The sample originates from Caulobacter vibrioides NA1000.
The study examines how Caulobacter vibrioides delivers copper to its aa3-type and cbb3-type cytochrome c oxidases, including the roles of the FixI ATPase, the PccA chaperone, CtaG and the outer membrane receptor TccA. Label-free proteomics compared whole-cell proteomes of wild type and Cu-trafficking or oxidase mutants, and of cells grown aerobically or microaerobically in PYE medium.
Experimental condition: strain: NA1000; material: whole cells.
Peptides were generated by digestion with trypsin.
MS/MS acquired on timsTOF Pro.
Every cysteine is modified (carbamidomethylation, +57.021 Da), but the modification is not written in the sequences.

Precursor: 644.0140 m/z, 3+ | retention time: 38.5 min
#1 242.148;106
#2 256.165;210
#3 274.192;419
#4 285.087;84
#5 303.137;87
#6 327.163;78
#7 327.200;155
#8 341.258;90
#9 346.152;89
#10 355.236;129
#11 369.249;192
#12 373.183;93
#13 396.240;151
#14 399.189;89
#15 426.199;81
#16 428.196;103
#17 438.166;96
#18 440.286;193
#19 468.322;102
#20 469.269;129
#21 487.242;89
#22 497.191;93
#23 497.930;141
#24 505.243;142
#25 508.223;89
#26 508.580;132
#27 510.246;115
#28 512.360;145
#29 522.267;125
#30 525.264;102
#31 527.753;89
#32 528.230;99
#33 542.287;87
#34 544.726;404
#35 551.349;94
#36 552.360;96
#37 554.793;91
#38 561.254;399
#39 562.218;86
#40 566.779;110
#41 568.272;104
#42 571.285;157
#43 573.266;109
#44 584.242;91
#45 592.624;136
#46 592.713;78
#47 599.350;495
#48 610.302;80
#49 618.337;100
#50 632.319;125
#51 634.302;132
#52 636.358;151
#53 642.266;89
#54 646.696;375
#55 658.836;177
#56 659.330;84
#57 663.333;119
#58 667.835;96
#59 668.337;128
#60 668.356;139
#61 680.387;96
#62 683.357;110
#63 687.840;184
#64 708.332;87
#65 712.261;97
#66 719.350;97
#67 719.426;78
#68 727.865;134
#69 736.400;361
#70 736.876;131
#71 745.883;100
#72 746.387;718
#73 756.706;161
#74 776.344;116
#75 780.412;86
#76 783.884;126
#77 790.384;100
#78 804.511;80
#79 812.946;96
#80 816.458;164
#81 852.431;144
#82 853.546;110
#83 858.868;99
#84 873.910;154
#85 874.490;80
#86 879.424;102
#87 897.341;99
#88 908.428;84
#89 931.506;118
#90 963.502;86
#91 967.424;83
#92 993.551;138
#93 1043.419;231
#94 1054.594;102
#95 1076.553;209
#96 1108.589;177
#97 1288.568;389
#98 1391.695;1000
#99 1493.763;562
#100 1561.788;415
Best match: AALLAVGPEN[+0.9840]GSIHPLDVR [very strong]
Error: -6.1 ppm | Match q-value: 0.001 | Taxon: Caulobacter vibrioides | Neutral mass: 1929.020 Da | Residues whose order the peaks leave open: A1-L3, P8-E9, G11-I13, P15-D17, V18-R19
Assignments: b3 (256.165), y2 (274.192), b4 (369.249), b5 (440.286), y10(2+) (554.793), y5 (599.350), y11-H2O(2+) (610.302), y12-H2O(2+) (658.836), y12-NH3(2+) (659.330), y12(2+) (667.835), y12(2+) M+1 (668.337), y13-NH3(2+) (687.840), y6 (736.400), y14-H2O(2+) (736.876), y14(2+) (745.883), y9 (993.551), y10 (1108.589), y13 (1391.695), y15 (1561.788)